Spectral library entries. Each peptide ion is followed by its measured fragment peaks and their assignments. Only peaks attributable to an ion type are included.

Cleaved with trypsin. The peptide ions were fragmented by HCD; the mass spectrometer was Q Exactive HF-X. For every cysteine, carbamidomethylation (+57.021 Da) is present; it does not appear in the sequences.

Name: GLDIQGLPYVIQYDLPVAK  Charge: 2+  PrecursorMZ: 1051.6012
129.104	57	y1-H2O
136.078	48	imm Y
143.120	74	a2
147.115	45	y1
171.114	74	b2
186.090	37	QG internal
201.126	139	y2-NH3
218.154	75	y2
229.122	94	LD internal
242.152	95	IQ internal
261.127	40	PY internal
268.169	29	GLP internal
286.143	453	b3
299.175	143	IQG internal
357.181	54	DIQ internal
360.198	71	PYV internal
371.233	140	a4
399.229	163	b4
414.204	134	DIQG internal
414.276	289	y4
425.246	32	DLPV internal
473.282	48	LPYV internal
499.291	58	a5
509.281	31	b5-H2O
520.243	34	IQYD internal
527.284	60	b5
527.362	146	y5
556.314	36	a6
566.299	122	b6-H2O
567.287	198	b6-NH3
584.311	268	b6
601.341	54	PYVIQ internal
642.386	62	y6
669.401	127	a7
679.383	109	b7-H2O
697.397	188	b7
703.400	29	y12++
805.462	94	y7
916.492	33	y8-NH3
933.514	95	y8
1046.597	161	y9
1145.657	54	y10
1308.721	27	y11
1309.722	28	y11 isotope
1388.761	32	y12-NH3
1405.789	999	y12
1518.855	43	y13
1575.906	157	y14
Conf.: probable

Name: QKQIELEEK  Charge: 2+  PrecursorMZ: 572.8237
101.073	95	a1
102.057	81	imm E
129.104	812	y1-H2O
130.088	141	y1-NH3
147.115	253	y1
214.158	27	QI-CO internal
239.154	278	b2-H2O
240.137	301	b2-NH3
242.155	27	QI internal
243.138	36	IE internal
257.164	57	b2
258.148	160	y2-H2O
276.159	259	y2
368.197	101	b3-NH3
385.224	62	b3
387.195	72	y3-H2O
405.204	56	y3
481.283	69	b4-NH3
508.792	91	y8++
518.289	190	y4
563.816	997	precursor-H2O++
564.313	999	precursor-NH3++
629.324	39	y5-H2O
647.333	239	y5
760.421	264	y6
851.473	100	b7-H2O
852.458	54	b7-NH3
870.468	35	y7-H2O
871.454	178	y7-NH3
888.476	258	y7
Conf.: secure

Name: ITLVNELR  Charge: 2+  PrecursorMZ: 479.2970
102.057	81	imm E
158.094	73	y1-NH3
175.121	584	y1
187.147	823	a2
197.131	312	b2-H2O
215.142	513	b2
271.179	156	y2-NH3
288.207	999	y2
310.217	208	b3-H2O
314.212	59	TLV internal
417.250	247	y3
514.274	56	y4-NH3
531.295	405	y4
630.366	338	y5
743.451	468	y6
844.497	147	y7
Conf.: secure

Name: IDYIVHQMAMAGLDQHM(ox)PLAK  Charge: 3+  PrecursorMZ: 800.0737
104.055	135	imm M
110.073	234	imm H
129.104	355	y1-H2O
130.088	167	y1-NH3
136.078	999	imm Y
147.115	405	y1
200.142	74	y2-H2O
201.126	120	a2
218.153	287	y2
229.121	230	b2
392.187	609	b3
412.216	127	y7-NH3++
428.296	372	y4
477.277	126	a4
478.245	78	y8++
505.271	158	b4
511.326	77	y5-CH4SO
563.298	102	y10++
575.330	132	y5
604.337	73	b5
712.400	116	y6
724.037	142	y19+++
741.399	143	b6
778.736	183	precursor-CH4SO+++
794.395	72	precursor-NH3+++
797.408	111	y15-CH4SO++
829.407	87	y15++
840.440	74	y7
865.938	121	y16-CH4SO++
869.460	106	b7
897.938	248	y16++
947.470	106	y17++
955.474	196	y8
985.961	103	b17++
1000.501	76	b8
1071.541	238	b9
1125.577	106	y10
1126.566	75	b20++
1196.621	84	y11
1202.589	88	b10
1273.609	74	b11
1302.649	117	a12
1330.652	101	b12
Conf.: secure

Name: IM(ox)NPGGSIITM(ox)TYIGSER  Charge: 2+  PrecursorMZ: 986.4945
136.078	102	imm Y
175.121	190	y1
197.131	72	b2-CH4SO
201.125	69	SI internal
212.105	121	NP internal
261.130	926	b2
262.089	224	M(ox)N internal
299.140	72	PGGS internal
311.175	225	b3-CH4SO
375.175	724	b3
391.198	77	y3
412.224	83	PGGSI internal
448.222	777	y4
525.312	86	PGGSII internal
529.257	66	b5
561.307	271	y5
586.267	82	b6
656.283	94	b7-NH3
673.307	102	b7
722.388	67	b8-CH4SO
724.374	173	y6
758.395	176	a8
767.405	141	y15-CH4SO++
768.376	87	b8-H2O
769.367	72	b8-NH3
786.396	88	b8
790.396	133	y15-H2O++
799.409	999	y15++
825.424	239	y7
847.419	110	y16-H2O++
882.444	74	b9-NH3
899.470	120	b9
908.465	90	y8-CH4SO
954.494	179	precursor-CH4SO++
972.465	187	y8
977.479	102	precursor-H2O++
977.982	152	precursor-NH3++
1073.507	630	y9
1122.590	251	y10-CH4SO
1186.592	601	y10
1235.674	77	y11-CH4SO
1299.676	174	y11
1322.714	65	y12-CH4SO
1386.719	195	y12
1443.730	107	y13
1500.750	149	y14
1533.802	206	y15-CH4SO
1597.812	488	y15
1711.856	197	y16
Conf.: secure